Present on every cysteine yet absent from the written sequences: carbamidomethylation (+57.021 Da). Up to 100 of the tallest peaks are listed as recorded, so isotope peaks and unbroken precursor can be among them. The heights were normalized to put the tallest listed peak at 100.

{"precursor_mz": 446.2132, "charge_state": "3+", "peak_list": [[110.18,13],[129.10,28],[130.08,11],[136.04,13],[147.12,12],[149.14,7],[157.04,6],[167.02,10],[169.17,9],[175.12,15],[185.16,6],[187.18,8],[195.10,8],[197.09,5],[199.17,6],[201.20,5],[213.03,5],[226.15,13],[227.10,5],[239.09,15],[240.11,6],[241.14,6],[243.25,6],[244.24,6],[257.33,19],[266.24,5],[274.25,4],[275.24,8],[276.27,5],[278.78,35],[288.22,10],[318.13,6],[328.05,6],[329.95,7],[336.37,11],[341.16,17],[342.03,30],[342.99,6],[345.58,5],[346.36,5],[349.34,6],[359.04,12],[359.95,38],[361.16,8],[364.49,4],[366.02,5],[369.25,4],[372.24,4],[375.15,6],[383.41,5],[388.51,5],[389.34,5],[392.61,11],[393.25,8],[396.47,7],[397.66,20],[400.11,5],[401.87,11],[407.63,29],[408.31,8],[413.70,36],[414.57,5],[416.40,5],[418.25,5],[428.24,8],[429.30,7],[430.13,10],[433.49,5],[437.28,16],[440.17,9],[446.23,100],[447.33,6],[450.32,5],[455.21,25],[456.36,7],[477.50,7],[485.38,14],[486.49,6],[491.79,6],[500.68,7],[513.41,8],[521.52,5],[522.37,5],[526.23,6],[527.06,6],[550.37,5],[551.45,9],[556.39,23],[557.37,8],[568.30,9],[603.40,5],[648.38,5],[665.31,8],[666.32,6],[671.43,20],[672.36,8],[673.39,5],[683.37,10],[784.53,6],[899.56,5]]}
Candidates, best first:
  HTTDLDAS(ph)KIR, firm, 99%
Modified residues: phosphorylation on S8
Elemental formula: C52H90N17O22P
Theoretical neutral mass: 1335.6184 Da
Precursor mass error: -0.5 ppm
Share of listed intensity explained: 24%
Bond coverage: 7 of 10
Organism: Homo sapiens
Observed mass: 1335.618 Da
Explained peaks: imm H 110.18, y1 175.12, b2 239.09, y6^3 257.33, y5-H3PO4^2 278.78, y2 288.22, b6^2 342.03, precursor-H3PO4^3 413.70, y3 416.40, b4 455.21, b4+i 456.36, y4-H3PO4 485.38, y4-H3PO4+i 486.49, b5 568.30, b6 683.37

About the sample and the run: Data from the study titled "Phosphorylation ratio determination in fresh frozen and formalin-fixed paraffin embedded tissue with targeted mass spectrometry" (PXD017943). The sample was prepared from Homo sapiens. Recorded for this sample: material: fresh frozen brain tissue; clinical group: normal brain. The instrument in this experiment was Orbitrap Fusion Lumos. Expect fragment mass errors of up to 0.5 m/z.